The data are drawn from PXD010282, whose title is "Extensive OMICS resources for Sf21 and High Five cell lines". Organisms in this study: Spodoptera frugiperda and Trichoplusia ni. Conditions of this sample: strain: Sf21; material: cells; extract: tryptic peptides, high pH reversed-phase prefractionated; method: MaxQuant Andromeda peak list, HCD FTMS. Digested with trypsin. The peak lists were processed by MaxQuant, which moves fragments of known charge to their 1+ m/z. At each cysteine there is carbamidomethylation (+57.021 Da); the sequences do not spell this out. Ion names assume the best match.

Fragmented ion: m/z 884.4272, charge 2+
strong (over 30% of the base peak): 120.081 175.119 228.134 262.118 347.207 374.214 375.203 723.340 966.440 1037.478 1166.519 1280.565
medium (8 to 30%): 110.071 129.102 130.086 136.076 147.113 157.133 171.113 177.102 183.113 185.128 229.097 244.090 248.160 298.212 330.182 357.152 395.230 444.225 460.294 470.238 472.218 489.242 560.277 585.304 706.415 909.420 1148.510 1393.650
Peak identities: 175.119: y1 | 374.214: y3 | 489.242: y4 | 560.277: y5 | 723.340: y6 | 909.420: y7 | 966.440: y8 | 1037.478: y9 | 1166.519: y10 | 1280.565: y11 | 1393.650: y12 | 171.113: b2 | 228.134: b3 | 375.203: b4 | 472.218: y4-NH3 | 1148.510: y10-H2O | 585.304: b6-NH3 | 347.207: a4 | 262.118: int(GGF) | 120.081: imm. F | 136.076: imm. Y
Leading candidate: LGGFLNEAGWYADAQR
Estimated confidence: near certain
Modified residues: none
Elemental formula: C80H114N22O24
Precursor error: +1.3 ppm
Share of listed intensity explained: 76%
Backbone bonds with an ion: 13 of 15
Precursor neutral mass: 1766.840 Da
Order not shown by the fragments: L1-G2, A14-Q15